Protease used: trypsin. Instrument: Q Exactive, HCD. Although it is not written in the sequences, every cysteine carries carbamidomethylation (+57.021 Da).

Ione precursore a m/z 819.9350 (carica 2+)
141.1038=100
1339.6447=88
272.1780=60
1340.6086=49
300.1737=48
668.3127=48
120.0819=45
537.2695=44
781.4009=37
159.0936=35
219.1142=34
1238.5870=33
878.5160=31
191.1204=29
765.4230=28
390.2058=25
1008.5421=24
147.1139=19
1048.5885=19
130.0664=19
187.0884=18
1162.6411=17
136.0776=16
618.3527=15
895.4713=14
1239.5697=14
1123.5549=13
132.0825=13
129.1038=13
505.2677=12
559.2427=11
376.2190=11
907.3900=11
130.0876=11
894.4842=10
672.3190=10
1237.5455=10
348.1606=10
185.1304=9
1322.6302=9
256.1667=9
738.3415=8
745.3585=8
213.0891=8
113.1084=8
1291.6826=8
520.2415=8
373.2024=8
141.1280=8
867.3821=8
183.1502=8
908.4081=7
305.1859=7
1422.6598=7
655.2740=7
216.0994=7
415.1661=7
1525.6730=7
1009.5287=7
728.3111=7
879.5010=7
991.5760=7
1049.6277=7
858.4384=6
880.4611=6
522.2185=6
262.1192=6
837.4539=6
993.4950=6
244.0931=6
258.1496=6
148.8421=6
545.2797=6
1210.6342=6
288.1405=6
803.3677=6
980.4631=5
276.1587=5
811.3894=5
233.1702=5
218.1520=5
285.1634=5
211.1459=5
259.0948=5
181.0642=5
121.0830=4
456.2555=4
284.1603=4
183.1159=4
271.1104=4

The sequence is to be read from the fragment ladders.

Converting the precursor at m/z 819.9350 (2+) to neutral mass gives 1637.855 Da.

y series read C-terminus first; origin at water plus a proton (19.018):
y1 147.1139: +128.0961 = K
y2 218.1520: +71.0381 = A
y3 305.1859: +87.0339 = S
y4 376.2190: +71.0331 = A
y5 505.2677: +129.0487 = E
y6 618.3527: +113.0850 = L/I
y7 765.4230: +147.0703 = F
y8 878.5160: +113.0930 = L/I
From the end of the y ladder to the whole peptide (MH+): 760.35 = a gap of unknown composition

b series, read from the N-terminus, starting from a proton (1.007):
b2 219.1142: +218.1069 = a gap (could be A + F, in either order)
b3 348.1606: +129.0464 = E

Between the cleavages of b 348.1606 and y 878.5160, by the precursor mass: 413.19 = a gap of unknown composition

The steps fix <gap 218.1069>E<gap 413.19>LFLEASAK, where a mass stands for residues that they leave open. Each L may be isoleucine.

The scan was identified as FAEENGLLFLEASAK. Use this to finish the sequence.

Gap 218.1069 -> FA (218.106)
Gap 413.19 -> ENGL (413.191)
Whole peptide: calculated 1637.830 Da, measured 1637.855.

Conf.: 99%
Fragment ions: 147.1139 [y1], 218.1520 [y2], 305.1859 [y3], 376.2190 [y4], 505.2677 [y5], 618.3527 [y6], 765.4230 [y7], 878.5160 [y8], 991.5760 [y9], 1048.5885 [y10], 1162.6411 [y11], 1291.6826 [y12], 219.1142 [b2], 348.1606 [b3], 129.1038 [y1-H2O], 130.0876 [y1-NH3], 191.1204 [a2], 120.0819 [imm(F)]